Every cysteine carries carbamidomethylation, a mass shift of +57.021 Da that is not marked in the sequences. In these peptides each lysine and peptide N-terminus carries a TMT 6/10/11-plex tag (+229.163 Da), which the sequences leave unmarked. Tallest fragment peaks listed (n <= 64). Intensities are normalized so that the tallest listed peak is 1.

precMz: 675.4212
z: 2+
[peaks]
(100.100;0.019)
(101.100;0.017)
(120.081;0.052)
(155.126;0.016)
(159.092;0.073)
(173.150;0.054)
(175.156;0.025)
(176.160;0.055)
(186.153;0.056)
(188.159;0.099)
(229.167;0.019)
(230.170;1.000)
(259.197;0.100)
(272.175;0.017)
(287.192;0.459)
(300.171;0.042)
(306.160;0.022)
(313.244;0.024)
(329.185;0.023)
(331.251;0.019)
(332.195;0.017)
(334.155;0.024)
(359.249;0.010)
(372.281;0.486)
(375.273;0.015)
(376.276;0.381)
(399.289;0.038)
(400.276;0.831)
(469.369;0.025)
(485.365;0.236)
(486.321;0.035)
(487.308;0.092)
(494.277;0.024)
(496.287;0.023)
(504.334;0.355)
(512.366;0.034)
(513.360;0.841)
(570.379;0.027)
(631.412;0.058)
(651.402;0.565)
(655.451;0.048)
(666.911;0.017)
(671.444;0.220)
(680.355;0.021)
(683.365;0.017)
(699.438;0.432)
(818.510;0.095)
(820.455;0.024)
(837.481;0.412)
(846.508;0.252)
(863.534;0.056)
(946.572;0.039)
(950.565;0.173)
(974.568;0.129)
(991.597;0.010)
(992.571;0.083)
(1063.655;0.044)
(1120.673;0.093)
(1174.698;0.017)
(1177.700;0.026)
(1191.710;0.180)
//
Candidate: GLLWFQK (almost certain)
Modifications: only the fixed ones; Elemental formula: C61[13C]8H106N12[15N]2O13; Monoisotopic mass: 1348.8273 Da; Explained intensity: 86%; Bonds covered: 6 of 6; Protein's organism: Homo sapiens; Cleavage: one end was not made by the enzyme
Peak annotations: 376.276 y(1) | 504.334 y(2) | 651.402 y(3) | 837.481 y(4) | 950.565 y(5) | 1063.655 y(6) | 287.192 b(1) | 400.276 b(2) | 513.360 b(3) | 699.438 b(4) | 846.508 b(5) | 974.568 b(6) | 359.249 y(1)-NH3 | 486.321 y(2)-H2O | 487.308 y(2)-NH3 | 820.455 y(4)-NH3 | 259.197 a(1) | 372.281 a(2) | 485.365 a(3) | 671.444 a(4) | 818.510 a(5) | 946.572 a(6) | 666.911 prec-NH3++ | 272.175 int LW-CO | 300.171 int LW | 306.160 int WF-CO | 334.155 int WF | 120.081 immonium F | 159.092 immonium W | 230.170 intact tag

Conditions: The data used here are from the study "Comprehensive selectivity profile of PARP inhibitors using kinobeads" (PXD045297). Source species: Homo sapiens. The sample: material: lysate mix of HEK293, K-562, HepG2 cells and placenta; method: kinobeads pull-down, TMT labelled. For digestion, trypsin was used.